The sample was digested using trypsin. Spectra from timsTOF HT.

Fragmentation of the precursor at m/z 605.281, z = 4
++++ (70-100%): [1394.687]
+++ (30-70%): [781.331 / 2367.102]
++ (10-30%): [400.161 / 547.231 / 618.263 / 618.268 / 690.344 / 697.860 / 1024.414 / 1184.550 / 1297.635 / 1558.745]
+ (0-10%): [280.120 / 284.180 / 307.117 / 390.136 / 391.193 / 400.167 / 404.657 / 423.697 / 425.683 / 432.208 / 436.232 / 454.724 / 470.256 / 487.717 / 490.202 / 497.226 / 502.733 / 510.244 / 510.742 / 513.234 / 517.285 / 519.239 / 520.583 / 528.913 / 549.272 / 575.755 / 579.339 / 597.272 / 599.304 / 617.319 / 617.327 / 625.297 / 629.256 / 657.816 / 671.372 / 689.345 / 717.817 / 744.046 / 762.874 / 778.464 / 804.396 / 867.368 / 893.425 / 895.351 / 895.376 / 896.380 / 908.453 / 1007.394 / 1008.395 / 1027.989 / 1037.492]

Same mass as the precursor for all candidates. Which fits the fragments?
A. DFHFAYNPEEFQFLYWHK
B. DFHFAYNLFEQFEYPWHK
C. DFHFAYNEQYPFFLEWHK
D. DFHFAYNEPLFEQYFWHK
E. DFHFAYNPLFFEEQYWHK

Select D (DFHFAYNEPLFEQYFWHK).

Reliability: 99%
Peak assignments:
400.161 → b3+
454.724 → y6++
470.256 → y3+
510.244 → y7-H2O++
510.742 → y7-H2O++ iso1
519.239 → y7++
547.231 → b4+
617.319 → y4+
618.268 → b5+
689.345 → y10-NH3++
781.331 → b6+
895.376 → b7+
896.380 → b7+ iso1
908.453 → y6+
1007.394 → b8-NH3+
1024.414 → b8+
1037.492 → y7+
1184.550 → y8+
1297.635 → y9+
1394.687 → y10+